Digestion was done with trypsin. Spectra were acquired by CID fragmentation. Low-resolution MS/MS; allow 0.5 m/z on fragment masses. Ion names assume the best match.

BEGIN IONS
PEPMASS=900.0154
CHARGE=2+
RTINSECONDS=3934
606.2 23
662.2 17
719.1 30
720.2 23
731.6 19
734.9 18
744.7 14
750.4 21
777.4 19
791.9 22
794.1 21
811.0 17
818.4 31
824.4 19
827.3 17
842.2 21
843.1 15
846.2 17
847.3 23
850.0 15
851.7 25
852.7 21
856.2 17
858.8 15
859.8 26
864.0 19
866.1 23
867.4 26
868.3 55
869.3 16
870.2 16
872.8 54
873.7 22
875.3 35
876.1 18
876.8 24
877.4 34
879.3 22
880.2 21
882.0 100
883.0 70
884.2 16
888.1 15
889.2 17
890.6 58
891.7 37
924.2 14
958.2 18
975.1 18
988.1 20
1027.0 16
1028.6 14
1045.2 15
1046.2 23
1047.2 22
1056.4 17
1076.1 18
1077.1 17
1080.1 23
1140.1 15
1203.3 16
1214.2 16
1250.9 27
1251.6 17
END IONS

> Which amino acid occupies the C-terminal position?
R, arginine.

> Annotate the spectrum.
* 606.2 = y5
* 719.1 = y6
* 818.4 = y7
* 875.3 = y8
* 890.6 = parent-H2O^2
* 876.1 = y8 13C

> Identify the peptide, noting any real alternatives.
IVVVGAGSAGLGVLNM[Oxidation]AVR
Probability correct: 99%